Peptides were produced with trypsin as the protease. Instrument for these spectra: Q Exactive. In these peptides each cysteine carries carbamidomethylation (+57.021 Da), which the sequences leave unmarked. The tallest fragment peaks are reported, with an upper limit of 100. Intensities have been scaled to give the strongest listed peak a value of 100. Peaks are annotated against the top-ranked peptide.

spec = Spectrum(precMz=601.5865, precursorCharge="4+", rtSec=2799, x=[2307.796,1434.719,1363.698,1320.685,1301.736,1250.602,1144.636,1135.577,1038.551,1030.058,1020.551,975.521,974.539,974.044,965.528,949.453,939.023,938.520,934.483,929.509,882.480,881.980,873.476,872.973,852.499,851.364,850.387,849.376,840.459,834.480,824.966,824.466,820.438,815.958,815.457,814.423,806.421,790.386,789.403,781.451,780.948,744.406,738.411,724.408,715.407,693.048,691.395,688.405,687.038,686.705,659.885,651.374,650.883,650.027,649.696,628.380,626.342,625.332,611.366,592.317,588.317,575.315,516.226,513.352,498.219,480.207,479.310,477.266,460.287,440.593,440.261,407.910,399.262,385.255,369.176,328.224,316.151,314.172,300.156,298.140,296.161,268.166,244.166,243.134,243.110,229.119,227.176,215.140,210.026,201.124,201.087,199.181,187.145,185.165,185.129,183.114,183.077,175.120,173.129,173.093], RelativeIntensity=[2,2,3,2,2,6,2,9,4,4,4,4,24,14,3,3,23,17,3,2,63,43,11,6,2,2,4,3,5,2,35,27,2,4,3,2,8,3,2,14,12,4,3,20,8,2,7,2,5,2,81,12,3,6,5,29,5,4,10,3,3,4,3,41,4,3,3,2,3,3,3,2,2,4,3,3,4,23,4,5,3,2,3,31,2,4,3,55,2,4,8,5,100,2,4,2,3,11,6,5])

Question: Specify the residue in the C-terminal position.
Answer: Arginine, symbol R.

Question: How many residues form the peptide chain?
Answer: It has 21 residues.

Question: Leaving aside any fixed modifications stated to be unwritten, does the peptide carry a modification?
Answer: Yes, as follows: deamidation on N16.

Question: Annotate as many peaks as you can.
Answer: y1+ 175.12, y3+ 385.26, y4+ 513.35, y5+ 628.38, y7+ 840.46, y10+++ 407.91, y11++ 659.89, y11+++ 440.26, y12++ 724.41, y13++ 780.95, y14++ 824.47, y15++ 881.98, y15+++ 588.32, y16++ 938.52, y17++ 974.04, y17+++ 649.70, b2+ 215.14, b3+ 328.22, y11-NH3+ 1301.74, y11-H2O++ 650.88, y11-NH3++ 651.37, y12-H2O++ 715.41, y14-H2O++ 815.46, y14-NH3++ 815.96, y15-H2O++ 872.97, y16-H2O++ 929.51, y17-NH3++ 965.53, b7-H2O+ 738.41, a2+ 187.15, internal EA-CO 173.09, internal SI-CO 173.13, internal EA-H2O 183.08, internal SI-H2O 183.11, internal AI 185.13, internal LL-CO 199.18, internal EA 201.09, internal SI 201.12, internal LL 227.18, internal ID 229.12, internal LE 243.13, internal LEA-H2O 296.16, internal IDS-H2O 298.14, internal AID 300.16, internal LEA 314.17, internal IDS 316.15, internal PPKR 479.31, internal PPKRPN(deam) 691.40, y11+++ isotope 440.59, y17+++ isotope 650.03, y13++ isotope 781.45, y14++ isotope 824.97, y15-H2O++ isotope 873.48, y15++ isotope 882.48, y16++ isotope 939.02, y17++ isotope 974.54

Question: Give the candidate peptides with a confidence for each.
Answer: {"TLLEAIDSIEPPKRPN(deam)DKPLR": 0.98}

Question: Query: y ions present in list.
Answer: y1, y3, y4, y5, y7, y10, y11, y12, y13, y14, y15, y16 and y17.

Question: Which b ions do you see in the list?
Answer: b2 and b3.

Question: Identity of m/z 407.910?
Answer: m/z 407.910 is y10+++: the last 10 residues (PKRPNDKPLR), charge 3+.

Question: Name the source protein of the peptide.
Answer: Elongation factor 1-alpha (TEF1, A0A2H3GTB6, Gibberella zeae), residues 226 to 246; the same sequence is also encoded elsewhere (other genes: 2).